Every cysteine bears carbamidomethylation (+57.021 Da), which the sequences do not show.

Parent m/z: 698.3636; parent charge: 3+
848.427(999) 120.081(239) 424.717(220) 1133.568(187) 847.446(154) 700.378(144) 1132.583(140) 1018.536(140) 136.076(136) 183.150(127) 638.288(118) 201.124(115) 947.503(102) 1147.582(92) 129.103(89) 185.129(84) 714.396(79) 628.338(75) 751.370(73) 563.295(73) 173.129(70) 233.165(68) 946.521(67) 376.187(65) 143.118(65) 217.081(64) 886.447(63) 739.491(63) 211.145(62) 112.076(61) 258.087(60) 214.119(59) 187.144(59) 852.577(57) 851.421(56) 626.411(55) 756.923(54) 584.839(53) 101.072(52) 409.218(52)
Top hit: (+42.01)-NKTWKFVEGLPINDFSR
Assignment confidence: good, 95%
PTMs: acetylation on the N-terminus; Elemental formula: C97H145N25O27; Share of listed intensity explained: 60%; Bond coverage: 9 of 16; Order taken from the database: N1-K5, N13-D14, F15-R17
Annotation: 120.081 = Imm-F, 183.150 = int LP-CO, 211.145 = int LP, 376.187 = y6++, 409.218 = y3, 424.717 = y7++, 563.295 = int TWKF, 638.288 = y5, 700.378 = b5, 751.370 = y6, 847.446 = b6, 848.427 = y7, 946.521 = b7, 1018.536 = y9, 1132.583 = b9, 1147.582 = y10

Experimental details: Species: Homo sapiens. Experimental condition: material: prostate tissue, FFPE radical prostatectomy; extract: whole cell protein extract, FASP digest; method: super-SILAC spike-in, SAX fractionation, Q Exactive. The sample was digested using trypsin. Fragmentation | HCD.